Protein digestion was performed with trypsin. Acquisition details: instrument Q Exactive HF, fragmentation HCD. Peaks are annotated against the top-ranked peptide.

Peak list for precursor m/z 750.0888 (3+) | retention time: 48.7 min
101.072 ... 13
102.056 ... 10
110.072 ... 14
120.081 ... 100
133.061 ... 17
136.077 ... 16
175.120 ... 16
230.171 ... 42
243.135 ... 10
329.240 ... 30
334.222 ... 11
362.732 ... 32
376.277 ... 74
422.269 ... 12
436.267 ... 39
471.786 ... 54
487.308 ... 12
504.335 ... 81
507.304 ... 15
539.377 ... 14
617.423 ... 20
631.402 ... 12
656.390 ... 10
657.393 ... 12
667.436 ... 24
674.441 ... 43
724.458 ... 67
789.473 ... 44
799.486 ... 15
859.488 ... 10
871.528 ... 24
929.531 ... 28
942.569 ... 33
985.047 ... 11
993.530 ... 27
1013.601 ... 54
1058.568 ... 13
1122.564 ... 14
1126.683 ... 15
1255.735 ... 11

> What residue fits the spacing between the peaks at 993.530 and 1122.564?
The observed gap, 129.034, agrees with the residue mass of glutamate (E), 129.043.

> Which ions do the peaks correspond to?
immonium Q 101.072 | immonium E 102.056 | immonium F 120.081 | tag ion 230.171 | int LE 243.135 | b1 329.240 | y1 376.277 | y2-NH3 487.308 | y2 504.335 | b3 539.377 | y3 617.423 | b4 667.436 | y4 674.441 | b5 724.458 | y5 789.473 | b6 871.528 | y7-CH4SO 929.531 | b7 942.569 | y7 993.530 | b8 1013.601 | y8-CH4SO 1058.568 | y8 1122.564 | b9 1126.683 | b10 1255.735

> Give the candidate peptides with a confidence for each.
1) (+229.16)-VPLQGFAALEGM(+15.99)N(+0.98)GIQK(+229.16) (0.99)